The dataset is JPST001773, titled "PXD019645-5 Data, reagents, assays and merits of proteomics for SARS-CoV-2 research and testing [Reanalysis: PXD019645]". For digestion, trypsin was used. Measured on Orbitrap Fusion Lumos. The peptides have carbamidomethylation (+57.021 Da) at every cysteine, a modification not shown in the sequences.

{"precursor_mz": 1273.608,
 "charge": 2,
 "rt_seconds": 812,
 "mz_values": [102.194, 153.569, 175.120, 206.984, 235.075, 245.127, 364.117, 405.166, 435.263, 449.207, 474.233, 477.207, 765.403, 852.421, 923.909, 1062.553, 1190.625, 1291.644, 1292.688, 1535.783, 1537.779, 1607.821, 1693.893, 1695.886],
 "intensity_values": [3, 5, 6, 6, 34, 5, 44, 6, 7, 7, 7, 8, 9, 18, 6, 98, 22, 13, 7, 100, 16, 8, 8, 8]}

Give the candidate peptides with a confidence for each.
M[Oxidation]SEITTSSSAPFTQPLSSNEIFR
Assignment confidence: firm

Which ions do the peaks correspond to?
175.120	y_1
235.075	b_2
245.127	internal-PF
364.117	b_3
435.263	y_3
449.207	a_4
474.233	internal-PFTQ
477.207	b_4
765.403	y_6
852.421	y_7
1062.553	y_9
1190.625	y_10
1291.644	y_11
1535.783	y_13